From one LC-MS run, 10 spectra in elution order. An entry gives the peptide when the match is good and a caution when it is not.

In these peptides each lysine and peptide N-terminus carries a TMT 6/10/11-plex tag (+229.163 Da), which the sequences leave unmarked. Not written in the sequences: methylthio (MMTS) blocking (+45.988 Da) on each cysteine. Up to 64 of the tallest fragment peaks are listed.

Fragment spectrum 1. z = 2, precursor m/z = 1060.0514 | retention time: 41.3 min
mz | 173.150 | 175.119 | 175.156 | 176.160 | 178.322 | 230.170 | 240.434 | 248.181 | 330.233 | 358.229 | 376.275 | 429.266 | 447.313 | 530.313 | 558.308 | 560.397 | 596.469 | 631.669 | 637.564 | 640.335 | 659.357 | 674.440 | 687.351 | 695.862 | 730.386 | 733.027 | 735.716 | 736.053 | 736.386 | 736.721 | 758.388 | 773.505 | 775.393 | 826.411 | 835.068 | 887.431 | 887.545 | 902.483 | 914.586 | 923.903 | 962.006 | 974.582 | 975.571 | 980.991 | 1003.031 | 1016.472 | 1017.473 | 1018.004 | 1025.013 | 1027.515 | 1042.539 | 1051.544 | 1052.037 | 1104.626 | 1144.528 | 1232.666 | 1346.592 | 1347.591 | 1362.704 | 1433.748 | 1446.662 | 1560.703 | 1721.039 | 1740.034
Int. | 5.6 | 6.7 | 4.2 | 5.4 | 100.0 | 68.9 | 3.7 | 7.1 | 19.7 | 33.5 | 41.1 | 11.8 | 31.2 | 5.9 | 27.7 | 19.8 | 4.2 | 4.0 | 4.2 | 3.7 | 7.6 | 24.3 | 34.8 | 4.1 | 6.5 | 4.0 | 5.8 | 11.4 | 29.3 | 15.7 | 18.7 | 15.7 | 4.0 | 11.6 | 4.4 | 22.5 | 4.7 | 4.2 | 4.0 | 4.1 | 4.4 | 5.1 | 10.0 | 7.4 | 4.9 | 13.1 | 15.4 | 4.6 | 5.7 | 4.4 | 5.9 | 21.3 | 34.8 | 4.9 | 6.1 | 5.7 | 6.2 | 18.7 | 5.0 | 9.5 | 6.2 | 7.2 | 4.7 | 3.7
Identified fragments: 376.275 -> y1, 447.313 -> y2, 560.397 -> y3, 674.440 -> y4, 773.505 -> y5, 975.571 -> y7, 1232.666 -> y9, 358.229 -> b1, 429.266 -> b2, 558.308 -> b3, 687.351 -> b4, 758.388 -> b5, 887.431 -> b6, 1016.472 -> b7, 1144.528 -> b8, 1346.592 -> b10, 330.233 -> a1, 530.313 -> a3, 659.357 -> a4, 1051.544 -> precursor-NH3++, 230.170 -> cleaved tag, 1017.473 -> b7 M+1, 1052.037 -> precursor-NH3++ M+1
Peptide matches:
  QAEEAEEQSN(deam)VNLAK | 0.65
  QAEEAEEQ(deam)SNVNLAK | 0.25

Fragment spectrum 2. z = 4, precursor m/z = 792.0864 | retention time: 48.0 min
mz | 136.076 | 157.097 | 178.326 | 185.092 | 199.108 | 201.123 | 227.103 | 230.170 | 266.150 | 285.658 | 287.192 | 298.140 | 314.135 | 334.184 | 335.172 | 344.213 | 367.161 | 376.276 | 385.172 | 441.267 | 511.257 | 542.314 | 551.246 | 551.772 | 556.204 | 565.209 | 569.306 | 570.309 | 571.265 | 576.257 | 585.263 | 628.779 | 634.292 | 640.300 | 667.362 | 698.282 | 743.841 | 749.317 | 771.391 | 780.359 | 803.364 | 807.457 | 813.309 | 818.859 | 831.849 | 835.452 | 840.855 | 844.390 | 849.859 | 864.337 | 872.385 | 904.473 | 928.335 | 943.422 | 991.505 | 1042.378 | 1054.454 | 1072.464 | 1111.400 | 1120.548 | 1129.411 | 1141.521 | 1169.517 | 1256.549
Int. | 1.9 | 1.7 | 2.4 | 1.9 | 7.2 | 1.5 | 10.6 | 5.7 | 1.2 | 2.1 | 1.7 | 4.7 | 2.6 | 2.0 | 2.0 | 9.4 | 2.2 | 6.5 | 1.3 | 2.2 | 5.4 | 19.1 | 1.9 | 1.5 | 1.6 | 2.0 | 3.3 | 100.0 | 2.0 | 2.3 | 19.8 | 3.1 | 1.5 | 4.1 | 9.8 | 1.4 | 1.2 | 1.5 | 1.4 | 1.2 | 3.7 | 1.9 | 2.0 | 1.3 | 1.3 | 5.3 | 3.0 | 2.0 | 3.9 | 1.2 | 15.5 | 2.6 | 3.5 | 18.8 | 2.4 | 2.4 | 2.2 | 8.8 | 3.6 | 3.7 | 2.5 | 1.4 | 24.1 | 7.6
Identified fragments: 376.276 -> y1, 287.192 -> b1, 344.213 -> b2, 441.267 -> b3, 570.309 -> b4, 667.362 -> b5, 835.452 -> b7, 904.473 -> b8-H2O, 991.505 -> b9-H2O, 1120.548 -> b10-H2O, 542.314 -> a4, 807.457 -> a7, 266.150 -> internal PPA, 298.140 -> internal PEA, 314.135 -> internal SPE, 385.172 -> internal SPEA, 136.076 -> Imm-Y, 230.170 -> cleaved tag
Peptide matches:
  GGPEPPASSEMDDN(deam)SLSPEACYECK via the M+1 peak | 0.65
  GGPEPPASSEMDDNSLSPEACYECK via the M+2 peak | 0.25

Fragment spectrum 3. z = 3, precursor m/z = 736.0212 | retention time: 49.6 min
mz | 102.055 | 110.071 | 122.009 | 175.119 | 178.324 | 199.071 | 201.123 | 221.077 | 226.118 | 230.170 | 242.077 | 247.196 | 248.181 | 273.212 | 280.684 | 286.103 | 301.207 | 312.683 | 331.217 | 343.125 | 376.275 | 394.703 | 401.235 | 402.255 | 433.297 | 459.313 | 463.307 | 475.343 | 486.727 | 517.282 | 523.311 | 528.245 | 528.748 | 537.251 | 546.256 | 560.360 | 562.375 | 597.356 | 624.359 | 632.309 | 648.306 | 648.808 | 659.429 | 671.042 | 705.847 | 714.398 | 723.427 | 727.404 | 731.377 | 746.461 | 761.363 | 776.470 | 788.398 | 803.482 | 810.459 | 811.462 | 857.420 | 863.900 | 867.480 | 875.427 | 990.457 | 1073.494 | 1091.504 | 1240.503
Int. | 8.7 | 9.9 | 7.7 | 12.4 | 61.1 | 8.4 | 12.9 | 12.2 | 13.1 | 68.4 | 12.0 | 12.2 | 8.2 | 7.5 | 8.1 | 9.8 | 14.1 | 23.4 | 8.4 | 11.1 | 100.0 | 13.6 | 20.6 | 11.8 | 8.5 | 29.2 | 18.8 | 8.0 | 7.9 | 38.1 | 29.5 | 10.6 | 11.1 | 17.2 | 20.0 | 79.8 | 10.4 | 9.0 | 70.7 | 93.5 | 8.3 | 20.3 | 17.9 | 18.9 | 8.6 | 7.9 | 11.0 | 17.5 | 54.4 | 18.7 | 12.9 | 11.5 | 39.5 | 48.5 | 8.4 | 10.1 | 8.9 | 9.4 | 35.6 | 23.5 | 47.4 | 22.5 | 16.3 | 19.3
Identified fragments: 376.275 -> y1, 523.311 -> y2, 624.359 -> y3, 312.683 -> y3++, 723.427 -> y4, 810.459 -> y5, 867.480 -> y6, 301.207 -> b1, 402.255 -> b2, 517.282 -> b3, 632.309 -> b4, 731.377 -> b5, 788.398 -> b6, 875.427 -> b7, 990.457 -> b8, 1091.504 -> b9, 1240.503 -> b10, 459.313 -> y2-CH4SO, 560.360 -> y3-CH4SO, 280.684 -> y3-CH4SO++, 659.429 -> y4-CH4SO, 746.461 -> y5-CH4SO, 803.482 -> y6-CH4SO, 857.420 -> b7-H2O, 1073.494 -> b9-H2O, 273.212 -> a1, 201.123 -> internal VT, 230.170 -> cleaved tag
Peptide matches:
  ATN(deam)DVGSDTCVGSVTM(ox)K | 0.99
Calculated monoisotopic mass: 2205.0369 Da; Mass error: +2.2 ppm; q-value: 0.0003

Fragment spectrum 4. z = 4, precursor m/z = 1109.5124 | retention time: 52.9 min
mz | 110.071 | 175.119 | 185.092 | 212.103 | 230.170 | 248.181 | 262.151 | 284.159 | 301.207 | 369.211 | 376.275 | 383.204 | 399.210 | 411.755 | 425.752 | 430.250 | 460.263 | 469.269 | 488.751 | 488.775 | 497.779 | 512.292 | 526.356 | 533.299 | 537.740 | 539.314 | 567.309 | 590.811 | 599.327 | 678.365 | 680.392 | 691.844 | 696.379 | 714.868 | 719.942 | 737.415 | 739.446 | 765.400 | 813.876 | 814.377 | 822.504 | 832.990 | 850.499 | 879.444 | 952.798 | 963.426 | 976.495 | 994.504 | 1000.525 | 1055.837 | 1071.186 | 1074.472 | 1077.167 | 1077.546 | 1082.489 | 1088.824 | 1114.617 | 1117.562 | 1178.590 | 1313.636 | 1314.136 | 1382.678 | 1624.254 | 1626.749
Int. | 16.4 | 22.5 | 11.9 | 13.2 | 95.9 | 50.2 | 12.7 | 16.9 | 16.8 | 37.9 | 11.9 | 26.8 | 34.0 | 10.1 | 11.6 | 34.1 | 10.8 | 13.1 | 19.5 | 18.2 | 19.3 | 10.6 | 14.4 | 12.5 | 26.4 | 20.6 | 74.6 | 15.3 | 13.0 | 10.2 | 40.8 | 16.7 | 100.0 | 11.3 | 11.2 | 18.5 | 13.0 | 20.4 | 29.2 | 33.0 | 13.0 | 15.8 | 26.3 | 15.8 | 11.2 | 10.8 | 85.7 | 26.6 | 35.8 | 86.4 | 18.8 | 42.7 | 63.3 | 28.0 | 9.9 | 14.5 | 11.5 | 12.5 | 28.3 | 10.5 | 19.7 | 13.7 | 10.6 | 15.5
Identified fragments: 175.119 -> y1, 262.151 -> y2, 399.210 -> y3, 512.292 -> y4, 599.327 -> y5, 696.379 -> y6, 1074.472 -> y9, 537.740 -> y9++, 301.207 -> b1, 430.250 -> b2, 567.309 -> b3, 284.159 -> b3++, 680.392 -> b4, 737.415 -> b5, 369.211 -> b5++, 850.499 -> b6, 425.752 -> b6++, 469.269 -> b7++, 497.779 -> b8++, 533.299 -> b9++, 590.811 -> b10++, 1382.678 -> b12, 691.844 -> b12++, 1626.749 -> b14, 813.876 -> b14++, 1313.636 -> b23++, 678.365 -> y6-H2O, 765.400 -> y7-H3PO4, 383.204 -> y7-H3PO4++, 879.444 -> y8-H3PO4, 976.495 -> y9-H3PO4, 488.751 -> y9-H3PO4++, 1077.546 -> y10-H3PO4, 1178.590 -> y11-H3PO4, 460.263 -> b7-H2O++, 488.775 -> b8-H2O++, 539.314 -> a3, 822.504 -> a6, 185.092 -> internal PS, 212.103 -> internal PN, 526.356 -> internal PAK, 110.071 -> Imm-H, 230.170 -> cleaved tag, 814.377 -> b14++ M+1, 1314.136 -> b23++ M+1
Peptide matches:
  AEHLGLSGADSDEDPAKSASGGDLN(deam)GCVTTPNS(ph)PSLHSR | 0.50
  AEHLGLSGADSDEDPAKSASGGDLNGCVTTPNS(ph)PSLHSR via the M+1 peak | 0.40

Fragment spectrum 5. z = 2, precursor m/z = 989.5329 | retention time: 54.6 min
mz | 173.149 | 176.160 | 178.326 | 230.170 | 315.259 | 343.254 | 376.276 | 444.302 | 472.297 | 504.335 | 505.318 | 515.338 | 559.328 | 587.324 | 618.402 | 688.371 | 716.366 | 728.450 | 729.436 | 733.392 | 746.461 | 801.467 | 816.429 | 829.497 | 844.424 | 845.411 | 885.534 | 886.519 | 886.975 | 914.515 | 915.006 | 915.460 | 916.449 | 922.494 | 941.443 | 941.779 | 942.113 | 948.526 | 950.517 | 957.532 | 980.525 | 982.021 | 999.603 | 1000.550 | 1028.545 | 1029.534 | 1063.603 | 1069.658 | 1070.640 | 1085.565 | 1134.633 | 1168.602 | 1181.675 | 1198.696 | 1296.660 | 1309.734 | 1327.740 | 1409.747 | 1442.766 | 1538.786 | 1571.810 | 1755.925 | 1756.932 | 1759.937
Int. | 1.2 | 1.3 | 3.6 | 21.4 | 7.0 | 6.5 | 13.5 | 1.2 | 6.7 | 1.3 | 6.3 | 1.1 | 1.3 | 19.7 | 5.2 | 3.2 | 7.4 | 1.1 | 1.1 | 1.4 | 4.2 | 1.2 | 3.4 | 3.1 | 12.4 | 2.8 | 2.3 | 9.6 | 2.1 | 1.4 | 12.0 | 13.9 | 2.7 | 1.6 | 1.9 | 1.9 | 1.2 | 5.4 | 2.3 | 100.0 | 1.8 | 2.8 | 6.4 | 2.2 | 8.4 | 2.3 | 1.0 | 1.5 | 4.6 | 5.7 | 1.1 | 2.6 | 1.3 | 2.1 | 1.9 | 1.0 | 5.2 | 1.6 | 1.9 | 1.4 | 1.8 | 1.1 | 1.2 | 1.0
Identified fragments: 376.276 -> y1, 505.318 -> y2, 618.402 -> y3, 746.461 -> y4, 950.517 -> y6, 1063.603 -> y7, 1134.633 -> y8, 343.254 -> b1, 472.297 -> b2, 587.324 -> b3, 716.366 -> b4, 844.424 -> b5, 915.460 -> b6, 1028.545 -> b7, 1085.565 -> b8, 728.450 -> y4-H2O, 729.436 -> y4-NH3, 829.497 -> y5-CH4SO, 886.519 -> y6-CH4SO, 999.603 -> y7-CH4SO, 1070.640 -> y8-CH4SO, 1198.696 -> y9-CH4SO, 1327.740 -> y10-CH4SO, 1442.766 -> y11-CH4SO, 1571.810 -> y12-CH4SO, 1168.602 -> b9-CH4SO, 1296.660 -> b10-CH4SO, 1409.747 -> b11-CH4SO, 1538.786 -> b12-CH4SO, 315.259 -> a1, 444.302 -> a2, 559.328 -> a3, 688.371 -> a4, 816.429 -> a5, 1000.550 -> a7, 957.532 -> precursor-CH4SO++, 980.525 -> precursor-H2O++, 230.170 -> cleaved tag
Peptide matches:
  IEDEQALGM(ox)QLQ(deam)K | 0.99
Calculated monoisotopic mass: 1977.0494 Da; Mass error: +0.9 ppm; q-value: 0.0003

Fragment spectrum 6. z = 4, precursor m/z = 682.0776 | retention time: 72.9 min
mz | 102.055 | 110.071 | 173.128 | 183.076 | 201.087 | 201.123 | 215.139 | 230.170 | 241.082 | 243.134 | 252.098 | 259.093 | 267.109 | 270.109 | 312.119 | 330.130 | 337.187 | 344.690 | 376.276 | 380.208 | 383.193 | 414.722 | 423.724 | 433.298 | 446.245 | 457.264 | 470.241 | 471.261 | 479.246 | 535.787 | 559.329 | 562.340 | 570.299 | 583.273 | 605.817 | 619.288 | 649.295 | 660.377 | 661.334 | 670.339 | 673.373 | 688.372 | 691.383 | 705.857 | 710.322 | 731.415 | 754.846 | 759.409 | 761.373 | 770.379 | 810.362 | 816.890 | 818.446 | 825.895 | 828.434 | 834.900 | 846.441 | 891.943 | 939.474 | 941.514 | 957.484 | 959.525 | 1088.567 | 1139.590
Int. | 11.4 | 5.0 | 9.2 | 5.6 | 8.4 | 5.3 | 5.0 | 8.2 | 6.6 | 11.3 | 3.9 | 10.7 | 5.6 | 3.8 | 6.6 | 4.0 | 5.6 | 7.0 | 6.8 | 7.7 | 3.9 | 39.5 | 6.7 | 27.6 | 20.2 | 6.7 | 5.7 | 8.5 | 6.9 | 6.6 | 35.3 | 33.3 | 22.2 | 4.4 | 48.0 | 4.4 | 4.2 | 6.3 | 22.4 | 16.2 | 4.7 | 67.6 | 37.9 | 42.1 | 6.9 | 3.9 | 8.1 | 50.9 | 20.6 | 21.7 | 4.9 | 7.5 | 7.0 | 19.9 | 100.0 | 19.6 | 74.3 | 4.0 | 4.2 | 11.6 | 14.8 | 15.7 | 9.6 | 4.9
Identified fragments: 376.276 -> y1, 433.298 -> y2, 562.340 -> y3, 691.383 -> y4, 414.722 -> y5++, 957.484 -> y6, 479.246 -> y6++, 535.787 -> y7++, 619.288 -> y8++, 754.846 -> y11++, 446.245 -> b2, 559.329 -> b3, 688.372 -> b4, 759.409 -> b5, 846.441 -> b6, 959.525 -> b7, 1088.567 -> b8, 673.373 -> y4-H2O, 337.187 -> y4-H2O++, 939.474 -> y6-H2O, 470.241 -> y6-H2O++, 1139.590 -> y8-H3PO4, 570.299 -> y8-H3PO4++, 605.817 -> y9-H3PO4++, 670.339 -> y10-H3PO4++, 710.322 -> y10-H2O++, 705.857 -> y11-H3PO4++, 770.379 -> y12-H3PO4++, 810.362 -> y12-H2O++, 834.900 -> y13-H3PO4++, 941.514 -> b7-H2O, 660.377 -> a4, 731.415 -> a5, 818.446 -> a6, 173.128 -> internal SL-CO, 201.087 -> internal Q(deam)A, 201.123 -> internal SL, 215.139 -> internal EL-CO, 241.082 -> internal EE-H2O, 243.134 -> internal EL, 259.093 -> internal EE, 267.109 -> internal EH, 312.119 -> internal EEA-H2O, 330.130 -> internal EEA, 102.055 -> Imm-E, 110.071 -> Imm-H, 230.170 -> cleaved tag
Peptide matches:
  SELQ(deam)ASLEEAEAS(ph)LEHEEGK | 0.90
Calculated monoisotopic mass: 2724.2785 Da; Mass error: +1.0 ppm

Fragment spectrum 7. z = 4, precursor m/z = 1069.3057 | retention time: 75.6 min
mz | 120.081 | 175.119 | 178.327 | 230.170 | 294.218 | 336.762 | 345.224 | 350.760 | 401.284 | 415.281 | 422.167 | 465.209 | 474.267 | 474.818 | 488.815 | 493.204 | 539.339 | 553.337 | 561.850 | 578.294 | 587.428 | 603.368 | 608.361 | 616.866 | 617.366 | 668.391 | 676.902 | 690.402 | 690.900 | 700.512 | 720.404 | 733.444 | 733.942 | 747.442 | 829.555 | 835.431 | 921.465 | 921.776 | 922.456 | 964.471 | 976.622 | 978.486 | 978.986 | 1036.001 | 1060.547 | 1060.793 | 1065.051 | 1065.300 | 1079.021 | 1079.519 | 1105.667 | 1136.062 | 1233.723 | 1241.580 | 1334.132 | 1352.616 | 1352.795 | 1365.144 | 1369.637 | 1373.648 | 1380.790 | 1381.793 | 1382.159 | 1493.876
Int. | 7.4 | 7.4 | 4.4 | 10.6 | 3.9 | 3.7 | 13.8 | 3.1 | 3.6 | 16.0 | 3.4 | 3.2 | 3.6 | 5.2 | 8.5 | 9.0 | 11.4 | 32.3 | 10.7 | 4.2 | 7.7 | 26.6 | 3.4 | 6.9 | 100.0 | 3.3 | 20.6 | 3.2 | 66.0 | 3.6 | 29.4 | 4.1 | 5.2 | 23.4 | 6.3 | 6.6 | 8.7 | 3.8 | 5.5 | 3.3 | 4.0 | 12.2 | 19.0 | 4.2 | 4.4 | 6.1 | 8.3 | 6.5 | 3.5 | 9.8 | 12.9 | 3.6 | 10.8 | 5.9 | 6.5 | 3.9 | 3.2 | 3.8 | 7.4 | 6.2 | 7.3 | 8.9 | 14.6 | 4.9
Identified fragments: 175.119 -> y1, 587.428 -> b1, 294.218 -> b1++, 829.555 -> b3, 415.281 -> b3++, 976.622 -> b4, 488.815 -> b4++, 1105.667 -> b5, 553.337 -> b5++, 120.081 -> Imm-F, 230.170 -> cleaved tag
Peptide matches:
  KEIFELMQT(ph)DLEM(ox)VTEDLAQKVNRPY(ph)LR via the M+1 peak | 0.25
  KEIFELMQTDLEM(ox)VT(ph)EDLAQKVNRPY(ph)LR via the M+1 peak | 0.15
  KEIFELM(ox)QT(ph)DLEMVT(ph)EDLAQKVNRPYLR via the M+1 peak | 0.10
  KEIFELMQT(ph)DLEM(ox)VT(ph)EDLAQKVNRPYLR via the M+1 peak | 0.10

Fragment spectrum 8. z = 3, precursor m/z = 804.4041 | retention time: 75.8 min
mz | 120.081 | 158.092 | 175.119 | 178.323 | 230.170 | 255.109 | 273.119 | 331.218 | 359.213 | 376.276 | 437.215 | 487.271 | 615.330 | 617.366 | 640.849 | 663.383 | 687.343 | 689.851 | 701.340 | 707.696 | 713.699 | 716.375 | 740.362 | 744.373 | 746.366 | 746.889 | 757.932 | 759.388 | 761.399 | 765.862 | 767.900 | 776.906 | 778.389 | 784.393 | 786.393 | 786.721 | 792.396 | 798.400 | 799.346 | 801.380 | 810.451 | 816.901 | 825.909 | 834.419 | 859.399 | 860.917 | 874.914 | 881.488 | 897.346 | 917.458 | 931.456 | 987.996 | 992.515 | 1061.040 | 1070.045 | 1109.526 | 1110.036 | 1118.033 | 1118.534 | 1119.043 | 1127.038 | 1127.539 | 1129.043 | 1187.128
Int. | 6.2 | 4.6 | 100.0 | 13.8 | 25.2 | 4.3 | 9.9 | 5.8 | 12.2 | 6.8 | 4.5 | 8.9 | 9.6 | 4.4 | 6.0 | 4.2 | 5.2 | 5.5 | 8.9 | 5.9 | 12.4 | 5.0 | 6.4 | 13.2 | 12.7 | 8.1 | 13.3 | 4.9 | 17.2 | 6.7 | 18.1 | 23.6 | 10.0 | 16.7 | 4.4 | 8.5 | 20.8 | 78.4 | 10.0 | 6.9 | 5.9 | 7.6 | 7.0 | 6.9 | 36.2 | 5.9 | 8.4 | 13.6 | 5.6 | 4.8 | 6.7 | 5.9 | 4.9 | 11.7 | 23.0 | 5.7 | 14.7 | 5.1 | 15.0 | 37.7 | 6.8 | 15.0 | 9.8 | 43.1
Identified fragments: 175.119 -> y1, 437.215 -> y3, 663.383 -> y5, 810.451 -> y6, 881.488 -> y7, 757.932 -> y10++, 834.419 -> y11++, 359.213 -> b1, 487.271 -> b2, 615.330 -> b3, 744.373 -> b4, 897.346 -> b5, 701.340 -> b7++, 765.862 -> b8++, 801.380 -> b9++, 874.914 -> b10++, 931.456 -> b11++, 987.996 -> b12++, 1119.043 -> b14++, 158.092 -> y1-NH3, 273.119 -> y2-NH3, 992.515 -> y8-H2O, 825.909 -> y11-NH3++, 1110.036 -> b14-H2O++, 331.218 -> a1, 716.375 -> a4, 798.400 -> precursor-H2O+++, 120.081 -> Imm-F, 230.170 -> cleaved tag
Peptide matches:
  EQQEDFKEAFLLFDR and a calcium ion in place of two protons (+37.947 Da), position not fixed by the fragments | 0.90

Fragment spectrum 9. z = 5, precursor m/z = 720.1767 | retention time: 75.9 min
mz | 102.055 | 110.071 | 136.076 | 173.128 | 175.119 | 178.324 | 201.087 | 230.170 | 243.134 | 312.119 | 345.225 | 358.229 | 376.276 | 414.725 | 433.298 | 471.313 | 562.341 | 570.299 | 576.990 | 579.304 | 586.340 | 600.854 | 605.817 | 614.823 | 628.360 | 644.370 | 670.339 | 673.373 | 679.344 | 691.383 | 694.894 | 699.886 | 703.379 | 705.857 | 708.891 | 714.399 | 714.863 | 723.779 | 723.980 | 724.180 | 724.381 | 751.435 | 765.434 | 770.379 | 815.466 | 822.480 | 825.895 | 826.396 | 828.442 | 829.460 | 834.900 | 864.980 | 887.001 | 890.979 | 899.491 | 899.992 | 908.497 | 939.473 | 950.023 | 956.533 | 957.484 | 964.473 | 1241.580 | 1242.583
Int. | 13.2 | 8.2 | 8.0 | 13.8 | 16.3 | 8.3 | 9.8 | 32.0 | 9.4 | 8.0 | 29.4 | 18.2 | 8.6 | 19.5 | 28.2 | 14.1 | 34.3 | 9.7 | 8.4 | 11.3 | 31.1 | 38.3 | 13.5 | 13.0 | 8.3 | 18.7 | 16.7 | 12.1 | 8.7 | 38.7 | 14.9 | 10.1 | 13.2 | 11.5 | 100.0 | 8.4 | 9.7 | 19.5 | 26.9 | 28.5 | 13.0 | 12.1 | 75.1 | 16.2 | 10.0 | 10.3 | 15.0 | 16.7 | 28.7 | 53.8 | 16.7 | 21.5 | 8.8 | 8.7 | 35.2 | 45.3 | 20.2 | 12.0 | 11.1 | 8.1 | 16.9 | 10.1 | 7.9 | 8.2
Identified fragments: nothing assigned
Peptide matches: unknown

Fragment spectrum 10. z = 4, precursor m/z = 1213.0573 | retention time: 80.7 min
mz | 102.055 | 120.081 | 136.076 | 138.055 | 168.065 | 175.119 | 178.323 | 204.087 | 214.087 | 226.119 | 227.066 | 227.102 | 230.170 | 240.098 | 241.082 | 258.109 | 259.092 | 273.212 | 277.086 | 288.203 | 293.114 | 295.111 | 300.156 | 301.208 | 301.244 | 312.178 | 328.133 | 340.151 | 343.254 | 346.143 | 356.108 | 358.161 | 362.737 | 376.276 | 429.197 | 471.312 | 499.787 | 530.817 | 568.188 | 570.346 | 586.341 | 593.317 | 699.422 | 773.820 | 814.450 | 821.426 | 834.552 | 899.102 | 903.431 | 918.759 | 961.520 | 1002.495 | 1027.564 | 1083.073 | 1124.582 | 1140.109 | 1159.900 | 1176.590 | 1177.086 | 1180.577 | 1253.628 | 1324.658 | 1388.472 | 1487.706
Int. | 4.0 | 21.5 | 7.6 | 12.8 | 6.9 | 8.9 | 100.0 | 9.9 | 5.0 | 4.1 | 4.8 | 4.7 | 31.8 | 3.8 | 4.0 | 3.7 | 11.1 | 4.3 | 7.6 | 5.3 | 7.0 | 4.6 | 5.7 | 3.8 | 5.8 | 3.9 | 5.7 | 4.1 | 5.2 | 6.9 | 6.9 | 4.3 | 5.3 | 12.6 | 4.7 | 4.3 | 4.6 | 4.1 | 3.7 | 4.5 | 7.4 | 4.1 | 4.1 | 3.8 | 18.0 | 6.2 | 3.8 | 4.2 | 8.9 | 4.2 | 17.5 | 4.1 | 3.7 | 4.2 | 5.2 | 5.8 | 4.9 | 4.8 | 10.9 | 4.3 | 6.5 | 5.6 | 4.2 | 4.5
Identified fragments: 175.119 -> y1, 312.178 -> y2, 903.431 -> y7, 1002.495 -> y8, 343.254 -> b1, 586.341 -> b3, 699.422 -> b4, 814.450 -> b5, 961.520 -> b6, 1124.582 -> b7, 1253.628 -> b8, 1324.658 -> b9, 1176.590 -> y18-H3PO4++, 340.151 -> internal EID-H2O, 358.161 -> internal EID, 570.346 -> internal PDK, 102.055 -> Imm-E, 120.081 -> Imm-F, 136.076 -> Imm-Y, 230.170 -> cleaved tag, 1177.086 -> y18-H3PO4++ M+1
Peptide matches:
  LNEIDFYEAFMEEPM(ox)T(ph)IPDKPNS(ph)EEEIVSFVEEHR via the M+1 peak | 0.45
  LNEIDFYEAFM(ox)EEPMT(ph)IPDKPNS(ph)EEEIVSFVEEHR via the M+1 peak | 0.40

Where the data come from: Derived from Mus musculus. Sample conditions: strain: C57BL/6J; material: quadriceps muscle; extract: TiO2 phosphopeptide enrichment (acetyl-lysine flow-through); sex: male; mixed groups: young, aged, aged + Corylin, pooled reference. Proteins were proteolysed with trypsin. These spectra were measured on Orbitrap Fusion Lumos.